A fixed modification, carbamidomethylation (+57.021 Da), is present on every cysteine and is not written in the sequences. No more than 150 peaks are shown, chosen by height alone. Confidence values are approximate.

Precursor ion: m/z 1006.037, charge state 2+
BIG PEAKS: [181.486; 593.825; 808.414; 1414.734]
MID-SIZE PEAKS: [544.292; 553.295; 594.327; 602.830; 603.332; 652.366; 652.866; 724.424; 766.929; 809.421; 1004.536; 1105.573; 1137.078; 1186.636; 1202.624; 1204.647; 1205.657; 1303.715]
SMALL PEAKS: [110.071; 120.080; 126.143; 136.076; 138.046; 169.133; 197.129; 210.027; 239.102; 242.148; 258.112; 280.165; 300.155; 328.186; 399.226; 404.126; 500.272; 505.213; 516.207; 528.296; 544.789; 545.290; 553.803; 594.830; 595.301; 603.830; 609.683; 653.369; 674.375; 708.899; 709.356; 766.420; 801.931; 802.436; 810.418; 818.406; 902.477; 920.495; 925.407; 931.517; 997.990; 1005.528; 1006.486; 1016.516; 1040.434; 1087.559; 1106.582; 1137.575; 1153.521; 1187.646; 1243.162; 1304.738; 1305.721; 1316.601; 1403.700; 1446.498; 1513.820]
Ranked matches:
* ALCHLNVPVTVVLDAAVGY (confidence 99%)
Molecular formula: C91H147N23O26S | Bonds covered: 10 of 18 | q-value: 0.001 | Source protein: Translation initiation factor eIF2B subunit alpha (EIF2B1, Q14232) | Position in protein: 167-185 | Protein's organism: Homo sapiens | Neutral mass: 2010.059 Da | Cleavage: one end was not made by the enzyme | Order taken from the database: A1-L5, P8-T10, A16-V17, G18-Y19
Ions assigned:
239.102: y2
595.301: b5
709.356: b6
808.414: b7
1105.573: b10
553.295: b10(2+)
1204.647: b11
602.830: b11(2+)
1303.715: b12
652.366: b12(2+)
708.899: b13(2+)
766.420: b14(2+)
801.931: b15(2+)
1087.559: b10-18
544.292: b10-18(2+)
1186.636: b11-18
593.825: b11-18(2+)
1513.820: b14-18
169.133: VP-28 internal
197.129: VP internal
242.148: AAV internal
300.155: LDA internal
328.186: VLD internal
399.226: VLDA internal
110.071: H immonium
136.076: Y immonium
544.789: b10-18(2+) iso1
545.290: b10-18(2+) iso2
594.327: b11-18(2+) iso1
594.830: b11-18(2+) iso2
603.332: b11(2+) iso1
603.830: b11(2+) iso2
652.866: b12(2+) iso1
653.369: b12(2+) iso2
766.929: b14(2+) iso1
802.436: b15(2+) iso1
809.421: b7 iso1
810.418: b7 iso2
1106.582: b10 iso1
1187.646: b11-18 iso1
1205.657: b11 iso1

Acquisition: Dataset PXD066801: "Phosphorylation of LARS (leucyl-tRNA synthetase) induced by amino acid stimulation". The sample derives from Homo sapiens. Proteolysis: trypsin. Acquired on Orbitrap Eclipse.